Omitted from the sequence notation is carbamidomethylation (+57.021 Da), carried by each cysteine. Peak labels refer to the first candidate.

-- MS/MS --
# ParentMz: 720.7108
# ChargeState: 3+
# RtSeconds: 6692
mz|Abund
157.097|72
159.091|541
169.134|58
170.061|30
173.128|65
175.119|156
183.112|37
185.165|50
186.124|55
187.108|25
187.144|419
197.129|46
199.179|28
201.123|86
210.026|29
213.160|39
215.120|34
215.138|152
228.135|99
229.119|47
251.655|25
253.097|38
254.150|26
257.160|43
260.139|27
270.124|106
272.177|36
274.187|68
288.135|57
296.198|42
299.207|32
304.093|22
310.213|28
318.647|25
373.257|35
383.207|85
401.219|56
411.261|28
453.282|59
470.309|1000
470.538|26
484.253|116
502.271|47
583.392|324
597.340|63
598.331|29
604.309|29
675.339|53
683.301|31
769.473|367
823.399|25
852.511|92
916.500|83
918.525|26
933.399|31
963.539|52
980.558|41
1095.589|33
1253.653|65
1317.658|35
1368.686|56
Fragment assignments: 175.12 = y1 | 274.19 = y2 | 373.26 = y3 | 470.31 = y4 | 583.39 = y5 | 769.47 = y6 | 916.50 = y7 | 1317.66 = y11 | 215.14 = b2 | 401.22 = b3 | 502.27 = b4 | 257.16 = y2-NH3 | 453.28 = y4-NH3 | 852.51 = y7-CH4SO | 1095.59 = y9-CH4SO | 1368.69 = y12-CH4SO | 197.13 = b2-H2O | 383.21 = b3-H2O | 484.25 = b4-H2O | 597.34 = b5-H2O | 187.14 = a2 | 201.12 = internal-LD-CO | 229.12 = internal-LD | 260.14 = internal-WT-CO | 270.12 = internal-WT-H2O | 288.14 = internal-WT | 296.20 = internal-PVV | 310.21 = internal-LPV | 159.09 = imm W
Peptide: TLWTILDGTDQM[Oxidation]WLPVVR
P(correct): 99%
Elemental formula: C99H154N24O28S
Precursor mass error: +1.0 ppm
Backbone bonds with an ion: 11 of 17
Stretches of unproven order: T1-L2, I5-D7, G8-Q11

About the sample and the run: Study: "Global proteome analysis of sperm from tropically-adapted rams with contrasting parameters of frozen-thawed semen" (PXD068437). Sample origin: Ovis aries. Experimental condition: strain: hair sheep. Digestion was done with trypsin. Instrument for these spectra: Q Exactive Plus.